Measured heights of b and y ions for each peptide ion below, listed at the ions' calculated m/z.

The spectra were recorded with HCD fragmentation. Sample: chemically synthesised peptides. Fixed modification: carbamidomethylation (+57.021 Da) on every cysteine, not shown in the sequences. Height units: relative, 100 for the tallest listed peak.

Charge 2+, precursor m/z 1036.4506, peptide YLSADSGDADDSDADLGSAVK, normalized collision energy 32
147.1128 <21> "y1+"
246.1812 <21> "y2+"
277.1547 <100> "b2+"
317.2183 <19> "y3+"
364.1867 <45> "b3+"
404.2504 <23> "y4+"
435.2238 <5> "b4+"
461.2718 <78> "y5+"
550.2507 <15> "b5+"
574.3559 <86> "y6+"
637.2828 <5> "b6+"
689.3828 <34> "y7+"
694.3043 <2> "b7+"
718.3128 <2> "y15++"
760.4199 <48> "y8+"
761.8288 <3> "y16++"
809.3312 <7> "b8+"
854.8608 <2> "y18++"
875.4469 <25> "y9+"
880.3683 <5> "b9+"
898.3768 <2> "y19++"
962.4789 <58> "y10+"
995.3953 <3> "b10+"
1077.5059 <52> "y11+"
1110.4222 <2> "b11+"
1192.5328 <63> "y12+"
1263.5699 <58> "y13+"
1378.5968 <27> "y14+"
1435.6183 <48> "y15+"
1498.5452 <5> "b15+"
1522.6504 <45> "y16+"
1637.6772 <30> "y17+"
1708.7144 <12> "y18+"
1795.7465 <21> "y19+"

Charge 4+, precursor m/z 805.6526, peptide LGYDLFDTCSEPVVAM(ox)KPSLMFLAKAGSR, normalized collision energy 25
171.1128 <15> "b2+"
175.1190 <15> "y1+"
334.1761 <9> "b3+"
390.2096 <18> "y4+"
449.2031 <50> "b4+"
518.3045 <8> "y5+"
562.2871 <22> "b5+"
639.3553 <17> "y12++"
640.3583 <35> "y18+++"
683.3726 <11> "y19+++"
709.3555 <22> "b6+"
712.3832 <13> "y20+++"
765.7268 <22> "y21+++"
776.9205 <20> "y14++"
799.4094 <44> "y22+++"
812.4391 <48> "y15++"
824.3825 <10> "b7+"
837.7516 <32> "y23+++"
849.4941 <9> "y8+"
861.9733 <37> "y16++"
886.7745 <43> "y24+++"
924.4692 <18> "y25+++"
960.0339 <100> "y18++"
962.8115 <8> "y26+++"
980.5346 <16> "y9+"
1024.5552 <19> "y19++"
1068.0712 <36> "y20++"
1148.0865 <17> "y21++"
1277.7035 <14> "y12+"
1497.6566 <8> "b13+"

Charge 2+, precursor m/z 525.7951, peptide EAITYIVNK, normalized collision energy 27
147.1128 <5> "y1+"
201.0870 <29> "b2+"
261.1557 <22> "y2+"
314.1711 <6> "b3+"
318.6894 <1> "y5++"
360.2242 <24> "y3+"
369.2133 <13> "y6++"
415.2187 <2> "b4+"
425.7553 <8> "y7++"
473.3082 <41> "y4+"
578.2820 <1> "b5+"
636.3715 <62> "y5+"
691.3661 <1> "b6+"
737.4192 <100> "y6+"
850.5033 <30> "y7+"
921.5404 <3> "y8+"